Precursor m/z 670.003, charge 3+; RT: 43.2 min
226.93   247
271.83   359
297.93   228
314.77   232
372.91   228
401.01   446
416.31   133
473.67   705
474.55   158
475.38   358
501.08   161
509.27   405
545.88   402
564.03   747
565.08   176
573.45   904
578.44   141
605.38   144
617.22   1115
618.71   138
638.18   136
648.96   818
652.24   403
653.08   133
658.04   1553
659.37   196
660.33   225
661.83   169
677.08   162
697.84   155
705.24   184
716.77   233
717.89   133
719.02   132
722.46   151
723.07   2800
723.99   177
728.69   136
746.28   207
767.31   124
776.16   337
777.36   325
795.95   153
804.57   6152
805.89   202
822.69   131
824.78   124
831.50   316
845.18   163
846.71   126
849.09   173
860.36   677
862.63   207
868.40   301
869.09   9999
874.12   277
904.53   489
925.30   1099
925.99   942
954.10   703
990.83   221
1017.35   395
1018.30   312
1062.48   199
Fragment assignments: [(473.67, "y7++"), (1017.35, "y8+"), (509.27, "y8++"), (573.45, "y9++"), (723.07, "y11++"), (804.57, "y12++"), (869.09, "y13++"), (925.30, "y14++"), (617.22, "y14+++"), (954.10, "y15++"), (401.01, "b4+"), (564.03, "b5+"), (658.04, "y10-NH3++"), (565.08, "b5+ isotope"), (1018.30, "y8+ isotope")]
Putative peptide: TGIEYIWQADEKVWNR (99%)
Chemical formula: C92H134N24O27; Calculated monoisotopic mass: 2006.9850 Da; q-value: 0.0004; Taxon: Trichococcus patagoniensis; Order taken from the database: I6-W7, D10-R16

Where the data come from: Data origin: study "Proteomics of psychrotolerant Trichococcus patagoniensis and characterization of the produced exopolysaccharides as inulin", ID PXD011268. Sampled organism(s): Trichococcus patagoniensis. Sample conditions: strain: DSM 18806T; material: cells; treatment: growth at 30 °C; extract: French press lysate, in-gel tryptic digest; fraction: gel slice c. The peptides result from digestion with trypsin. Measured on LTQ Orbitrap (CID). Fragment masses are of low resolution, good to about 0.5 m/z.